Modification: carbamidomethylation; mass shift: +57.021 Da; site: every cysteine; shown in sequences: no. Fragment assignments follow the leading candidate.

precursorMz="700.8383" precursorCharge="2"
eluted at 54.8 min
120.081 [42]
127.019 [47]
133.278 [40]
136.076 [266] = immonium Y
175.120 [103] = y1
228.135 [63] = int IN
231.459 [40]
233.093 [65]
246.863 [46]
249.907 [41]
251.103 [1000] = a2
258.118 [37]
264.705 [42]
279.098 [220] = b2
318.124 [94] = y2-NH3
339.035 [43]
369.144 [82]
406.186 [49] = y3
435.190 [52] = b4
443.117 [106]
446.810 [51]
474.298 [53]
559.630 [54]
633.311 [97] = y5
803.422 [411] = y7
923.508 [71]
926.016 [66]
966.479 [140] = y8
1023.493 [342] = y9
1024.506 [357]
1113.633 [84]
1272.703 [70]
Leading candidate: DYVGYGINLACR (0.99)
Modified residues: only the fixed ones; Chemical formula: C61H93N17O19S; Calculated mass: 1399.6554 Da; Precursor neutral mass: 1399.662 Da; Order not shown by the fragments: D1-Y2, G6-I7, N8-L9, A10-C11

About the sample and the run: Sample details: material: cell pellet. Peptides were produced with trypsin as the protease. Instrument used: Q Exactive.